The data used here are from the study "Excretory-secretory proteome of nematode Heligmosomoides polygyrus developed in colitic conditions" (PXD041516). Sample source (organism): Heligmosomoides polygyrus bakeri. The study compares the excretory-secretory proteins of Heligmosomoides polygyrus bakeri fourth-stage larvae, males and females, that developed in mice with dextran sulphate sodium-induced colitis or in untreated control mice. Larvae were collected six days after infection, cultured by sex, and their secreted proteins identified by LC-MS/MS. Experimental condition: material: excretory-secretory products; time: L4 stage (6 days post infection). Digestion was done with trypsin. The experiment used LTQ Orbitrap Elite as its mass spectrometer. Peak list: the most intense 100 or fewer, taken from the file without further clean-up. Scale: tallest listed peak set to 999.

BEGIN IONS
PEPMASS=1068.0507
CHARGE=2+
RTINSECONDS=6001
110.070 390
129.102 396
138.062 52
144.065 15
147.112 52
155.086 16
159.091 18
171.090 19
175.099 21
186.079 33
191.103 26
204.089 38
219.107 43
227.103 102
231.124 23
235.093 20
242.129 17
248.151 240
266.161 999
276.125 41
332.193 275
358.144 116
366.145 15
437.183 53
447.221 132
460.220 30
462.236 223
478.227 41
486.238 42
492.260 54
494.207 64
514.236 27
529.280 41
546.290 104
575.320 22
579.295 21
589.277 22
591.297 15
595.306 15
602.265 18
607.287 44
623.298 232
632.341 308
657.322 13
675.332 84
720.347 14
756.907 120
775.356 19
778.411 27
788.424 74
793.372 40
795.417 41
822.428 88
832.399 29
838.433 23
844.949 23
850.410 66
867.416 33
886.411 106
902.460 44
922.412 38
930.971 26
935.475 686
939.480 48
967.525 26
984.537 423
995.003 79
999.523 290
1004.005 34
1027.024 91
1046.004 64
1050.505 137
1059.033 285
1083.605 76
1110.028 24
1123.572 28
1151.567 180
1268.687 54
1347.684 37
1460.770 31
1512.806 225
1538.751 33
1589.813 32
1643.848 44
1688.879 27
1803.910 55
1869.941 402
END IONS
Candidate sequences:
1) HKPEMPFGQVPVLEVDGQK (firm)
PTMs: none | Formula: C96H151N25O28S | Precursor mass error: -0.6 ppm | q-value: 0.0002 | Neutral mass: 2134.087 Da
Annotation:
147.112  y1
332.193  y3
447.221  y4
546.290  y5
675.332  y6
984.537  y9
1083.605  y10
1268.687  y12
1512.806  y14
756.907  y14^2+
1643.848  y15
822.428  y15^2+
1869.941  y17
935.475  y17^2+
999.523  y18^2+
266.161  b2
492.260  b4
623.298  b5
720.347  b6
867.416  b7
1151.567  b10
1347.684  b12
1460.770  b13
1589.813  b14
795.417  b14^2+
1688.879  b15
844.949  b15^2+
1803.910  b16
902.460  b16^2+
930.971  b17^2+
995.003  b18^2+
129.102  y1-18
657.322  y6-18
248.151  b2-18
595.306  a5
1123.572  a10
227.103  PE internal
358.144  PEM internal
486.238  KPEM internal
529.280  PFGQV internal
602.265  PEMPF internal
110.070  imm(H)